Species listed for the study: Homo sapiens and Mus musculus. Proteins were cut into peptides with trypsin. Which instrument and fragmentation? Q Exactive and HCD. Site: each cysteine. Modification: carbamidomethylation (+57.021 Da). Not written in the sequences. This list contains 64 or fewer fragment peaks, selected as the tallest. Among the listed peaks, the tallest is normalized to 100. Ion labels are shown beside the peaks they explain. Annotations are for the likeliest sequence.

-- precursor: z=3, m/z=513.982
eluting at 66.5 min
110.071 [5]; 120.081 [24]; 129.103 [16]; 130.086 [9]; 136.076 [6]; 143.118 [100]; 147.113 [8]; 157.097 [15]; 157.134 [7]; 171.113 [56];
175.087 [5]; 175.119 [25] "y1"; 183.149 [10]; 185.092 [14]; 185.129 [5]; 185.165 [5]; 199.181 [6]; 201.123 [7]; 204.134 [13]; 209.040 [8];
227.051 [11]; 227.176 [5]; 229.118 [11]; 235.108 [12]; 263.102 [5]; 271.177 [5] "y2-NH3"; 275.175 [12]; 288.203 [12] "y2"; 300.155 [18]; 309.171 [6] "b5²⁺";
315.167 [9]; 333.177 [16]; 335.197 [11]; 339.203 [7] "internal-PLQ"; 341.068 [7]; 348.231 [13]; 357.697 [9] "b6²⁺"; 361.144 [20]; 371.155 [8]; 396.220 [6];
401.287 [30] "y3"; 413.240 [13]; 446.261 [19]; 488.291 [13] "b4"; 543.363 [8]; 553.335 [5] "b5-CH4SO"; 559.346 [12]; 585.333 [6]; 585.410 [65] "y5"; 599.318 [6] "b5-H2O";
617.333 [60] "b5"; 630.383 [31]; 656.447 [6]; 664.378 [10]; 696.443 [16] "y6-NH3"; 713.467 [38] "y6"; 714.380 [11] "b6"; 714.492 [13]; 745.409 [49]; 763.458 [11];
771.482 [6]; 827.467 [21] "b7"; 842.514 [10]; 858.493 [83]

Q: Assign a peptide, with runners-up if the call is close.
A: KLM[Oxidation]VEPLQAILIR
Probability correct: 0.99
Likely also present: AVLDALLEGK [z=2] - 147.113 -> y1; 171.113 -> b2; 204.134 -> y2; 333.177 -> y3; 446.261 -> y4; 559.346 -> y5; 630.383 -> y6; 745.409 -> y7; 858.493 -> y8